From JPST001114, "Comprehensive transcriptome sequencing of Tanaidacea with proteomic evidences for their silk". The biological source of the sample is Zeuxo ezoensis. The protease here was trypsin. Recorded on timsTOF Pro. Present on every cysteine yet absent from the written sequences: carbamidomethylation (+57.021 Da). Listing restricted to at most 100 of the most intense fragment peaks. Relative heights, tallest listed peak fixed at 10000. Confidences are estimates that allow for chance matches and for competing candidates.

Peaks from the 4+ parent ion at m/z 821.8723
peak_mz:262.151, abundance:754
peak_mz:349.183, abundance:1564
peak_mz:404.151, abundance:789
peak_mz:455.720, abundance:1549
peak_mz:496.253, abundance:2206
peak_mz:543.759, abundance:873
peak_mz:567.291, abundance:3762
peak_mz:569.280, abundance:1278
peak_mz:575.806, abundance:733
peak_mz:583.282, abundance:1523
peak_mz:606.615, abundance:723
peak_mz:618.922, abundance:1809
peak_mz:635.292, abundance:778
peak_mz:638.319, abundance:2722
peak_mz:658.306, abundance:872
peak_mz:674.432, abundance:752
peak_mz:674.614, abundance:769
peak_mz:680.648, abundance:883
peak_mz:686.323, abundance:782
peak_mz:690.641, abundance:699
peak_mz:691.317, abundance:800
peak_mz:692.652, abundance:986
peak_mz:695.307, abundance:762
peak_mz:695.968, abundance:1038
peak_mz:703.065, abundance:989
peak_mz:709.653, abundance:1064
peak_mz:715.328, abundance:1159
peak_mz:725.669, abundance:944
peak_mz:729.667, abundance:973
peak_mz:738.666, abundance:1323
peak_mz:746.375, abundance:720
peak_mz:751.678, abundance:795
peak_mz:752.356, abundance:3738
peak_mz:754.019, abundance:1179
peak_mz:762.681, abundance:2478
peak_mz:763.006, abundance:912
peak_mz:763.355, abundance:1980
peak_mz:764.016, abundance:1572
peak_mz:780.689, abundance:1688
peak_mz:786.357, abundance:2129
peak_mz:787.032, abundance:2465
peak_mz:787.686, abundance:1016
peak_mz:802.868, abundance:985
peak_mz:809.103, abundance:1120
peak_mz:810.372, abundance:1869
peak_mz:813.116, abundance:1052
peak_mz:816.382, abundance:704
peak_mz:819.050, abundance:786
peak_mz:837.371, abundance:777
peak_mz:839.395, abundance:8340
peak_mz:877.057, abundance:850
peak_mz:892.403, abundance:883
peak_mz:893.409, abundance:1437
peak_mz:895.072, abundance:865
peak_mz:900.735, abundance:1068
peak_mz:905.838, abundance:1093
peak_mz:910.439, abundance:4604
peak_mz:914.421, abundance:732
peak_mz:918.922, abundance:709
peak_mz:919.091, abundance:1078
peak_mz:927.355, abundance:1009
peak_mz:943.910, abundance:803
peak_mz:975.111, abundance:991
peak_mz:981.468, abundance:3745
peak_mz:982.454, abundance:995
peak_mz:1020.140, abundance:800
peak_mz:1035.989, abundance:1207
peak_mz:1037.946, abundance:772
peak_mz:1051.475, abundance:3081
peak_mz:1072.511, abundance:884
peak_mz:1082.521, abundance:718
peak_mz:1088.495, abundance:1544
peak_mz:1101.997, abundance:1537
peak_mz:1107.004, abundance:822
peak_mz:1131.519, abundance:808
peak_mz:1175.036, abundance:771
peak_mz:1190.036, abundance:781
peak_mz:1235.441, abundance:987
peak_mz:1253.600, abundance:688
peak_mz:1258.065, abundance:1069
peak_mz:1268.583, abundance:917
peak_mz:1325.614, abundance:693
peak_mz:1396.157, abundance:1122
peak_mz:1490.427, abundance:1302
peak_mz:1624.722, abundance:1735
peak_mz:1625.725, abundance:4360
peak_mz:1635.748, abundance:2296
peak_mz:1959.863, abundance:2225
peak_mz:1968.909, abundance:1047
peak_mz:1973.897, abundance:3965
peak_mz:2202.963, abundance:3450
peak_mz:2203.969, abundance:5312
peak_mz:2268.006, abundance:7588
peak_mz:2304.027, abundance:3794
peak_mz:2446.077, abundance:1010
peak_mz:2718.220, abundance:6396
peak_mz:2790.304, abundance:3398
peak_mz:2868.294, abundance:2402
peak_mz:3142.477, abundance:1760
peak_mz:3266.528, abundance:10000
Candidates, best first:
- AASTSGASSSSRSNSRAYSASQTTAASNAAFSSR | 90%
Modifications: none | Formula: C129H210N46O55 | Mass error: -13.6 ppm | Backbone bonds with an ion: 13 of 33 | Protein match: Fibroin 2A (A0A8K1SRZ6) | Neutral mass: 3283.460 Da | Order taken from the database: S3-S21, S33-R34
Peak identities:
y2	262.151
y3	349.183
y9++	455.720
y4	496.253
y5	567.291
y12-H2O++	583.282
y6	638.319
y14-NH3++	691.317
y7	752.356
y32++++	786.357
y8	839.395
y9-NH3	893.409
y9	910.439
y10	981.468
b22++	1051.475
y11	1082.521
b23++	1101.997
b27-H2O++	1258.065
b21	1973.897
b23	2202.963
b23 13C	2203.969
b24	2304.027
b26	2446.077
b29	2718.220
y32	3142.477